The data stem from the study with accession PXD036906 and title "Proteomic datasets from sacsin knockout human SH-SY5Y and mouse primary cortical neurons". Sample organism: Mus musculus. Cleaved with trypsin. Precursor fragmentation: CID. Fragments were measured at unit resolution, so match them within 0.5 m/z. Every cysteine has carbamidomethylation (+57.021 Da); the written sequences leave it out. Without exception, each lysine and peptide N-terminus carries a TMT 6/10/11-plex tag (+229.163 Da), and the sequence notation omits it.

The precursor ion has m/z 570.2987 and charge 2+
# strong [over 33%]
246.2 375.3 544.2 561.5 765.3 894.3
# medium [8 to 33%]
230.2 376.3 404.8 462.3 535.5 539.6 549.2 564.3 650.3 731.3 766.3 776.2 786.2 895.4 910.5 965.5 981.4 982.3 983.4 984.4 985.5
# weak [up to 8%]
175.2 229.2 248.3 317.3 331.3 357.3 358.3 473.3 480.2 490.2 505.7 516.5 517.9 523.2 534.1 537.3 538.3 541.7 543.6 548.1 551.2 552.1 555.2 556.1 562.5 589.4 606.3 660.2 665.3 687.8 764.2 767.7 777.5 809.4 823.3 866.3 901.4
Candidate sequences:
1) SYGIDEAR [0.99]
PTMs: only the fixed ones
Precursor mass error: +0.6 ppm
Intensity explained: 60%
Cleavages seen: 7 of 7
Observed mass: 1138.583 Da
Ion assignments: y1 = 175.2, y2-17 = 229.2, y2 = 246.2, b1 = 317.3, y3-18 = 357.3, y3 = 375.3, y3 iso1 = 376.3, b2-18 = 462.3, b2 = 480.2, y4 = 490.2, b3 = 537.3, p-18^2 = 561.5, b4 = 650.3, y6 = 660.2, b5 = 765.3, b5 iso1 = 766.3, y7 = 823.3, b6 = 894.3, b6 iso1 = 895.4, b7 = 965.5